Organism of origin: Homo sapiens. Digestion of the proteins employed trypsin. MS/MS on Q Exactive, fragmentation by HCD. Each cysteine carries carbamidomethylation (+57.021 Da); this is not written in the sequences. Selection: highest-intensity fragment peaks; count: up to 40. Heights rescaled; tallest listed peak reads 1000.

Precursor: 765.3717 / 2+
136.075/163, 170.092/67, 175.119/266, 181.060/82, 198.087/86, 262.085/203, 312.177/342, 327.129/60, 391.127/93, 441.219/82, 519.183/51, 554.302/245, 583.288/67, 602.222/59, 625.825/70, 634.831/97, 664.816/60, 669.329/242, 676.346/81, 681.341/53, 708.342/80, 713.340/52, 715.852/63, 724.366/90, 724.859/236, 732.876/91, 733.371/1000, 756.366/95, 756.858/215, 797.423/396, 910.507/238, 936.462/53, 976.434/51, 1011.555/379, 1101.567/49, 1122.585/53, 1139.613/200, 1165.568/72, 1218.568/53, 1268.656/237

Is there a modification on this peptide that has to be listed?
Yes, specifically oxidation on M2 and deamidation on Q10.

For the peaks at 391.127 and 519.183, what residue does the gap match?
They sit 128.056 apart, and that matches glutamine (Q) (residue mass 128.059).

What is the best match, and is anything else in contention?
NM(ox)EQTIKDLQ(deam)HR (near certain, 99%)

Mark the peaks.
y1 at 175.119, y2 at 312.177, y3 at 441.219, y4 at 554.302, y5 at 669.329, y6 at 797.423, y7 at 910.507, y8 at 1011.555, y9 at 1139.613, y10 at 1268.656, y10++ at 634.831, y11++ at 708.342, b2 at 262.085, b3 at 391.127, b4 at 519.183, b8 at 976.434, b10 at 1218.568, y9-NH3 at 1122.585, y10-H2O++ at 625.825, y11-CH4SO++ at 676.346, b2-CH4SO at 198.087, b3-CH4SO at 327.129, b5-H2O at 602.222, precursor-CH4SO++ at 733.371, precursor-H2O++ at 756.366, precursor-NH3++ at 756.858

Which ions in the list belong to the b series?
b2, b3, b4, b8 and b10.